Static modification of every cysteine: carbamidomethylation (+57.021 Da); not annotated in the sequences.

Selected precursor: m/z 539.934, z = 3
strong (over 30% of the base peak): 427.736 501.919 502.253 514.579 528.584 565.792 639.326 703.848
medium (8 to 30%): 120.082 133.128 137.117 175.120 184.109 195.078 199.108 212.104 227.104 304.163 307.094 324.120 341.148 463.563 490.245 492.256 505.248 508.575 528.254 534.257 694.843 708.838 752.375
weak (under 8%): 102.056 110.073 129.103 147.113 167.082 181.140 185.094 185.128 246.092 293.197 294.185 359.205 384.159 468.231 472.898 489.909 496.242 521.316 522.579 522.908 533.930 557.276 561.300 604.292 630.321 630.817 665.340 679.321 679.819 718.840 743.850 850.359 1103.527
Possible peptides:
* NPEFFEHRKEER, 0.99
PTMs: none; Formula: C71H104N22O22; Calculated mass: 1616.7696 Da; Explained intensity: 63%; Cleavages seen: 10 of 11; From protein: Bifunctional 3'-phosphoadenosine 5'-phosphosulfate synthase 1 (PAPSS1, O43252); Position in protein: 340-351; Taxon: Homo sapiens; Precursor neutral mass: 1616.780 Da
Annotation:
- 175.120: y1
- 304.163: y2
- 561.300: y4
- 359.205: y5(2+)
- 427.736: y6(2+)
- 492.256: y7(2+)
- 565.792: y8(2+)
- 639.326: y9(2+)
- 703.848: y10(2+)
- 752.375: y11(2+)
- 501.919: y11(3+)
- 212.104: b2
- 341.148: b3
- 557.276: y8-NH3(2+)
- 630.321: y9-H2O(2+)
- 630.817: y9-NH3(2+)
- 694.843: y10-H2O(2+)
- 195.078: b2-NH3
- 324.120: b3-NH3
- 184.109: a2
- 533.930: precursor-H2O(3+)
- 534.257: precursor-NH3(3+)
- 199.108: int PE-CO
- 227.104: int PE
- 102.056: immonium E
- 110.073: immonium H
- 120.082: immonium F
- 502.253: y11(3+) iso1

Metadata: Organism(s): Homo sapiens. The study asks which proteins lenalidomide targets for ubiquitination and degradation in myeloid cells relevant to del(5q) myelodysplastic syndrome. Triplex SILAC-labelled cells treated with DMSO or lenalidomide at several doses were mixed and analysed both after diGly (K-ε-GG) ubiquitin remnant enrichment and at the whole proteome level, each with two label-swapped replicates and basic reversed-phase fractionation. Conditions of this sample: extract: whole proteome; method: triplex SILAC (light/medium/heavy), basic reversed-phase fractionation, Q Exactive; silac mix: light DMSO, medium lenalidomide 1 uM, heavy lenalidomide 10 uM; fraction: 15. The peptides come from proteins digested with trypsin. Precursors were fragmented using HCD.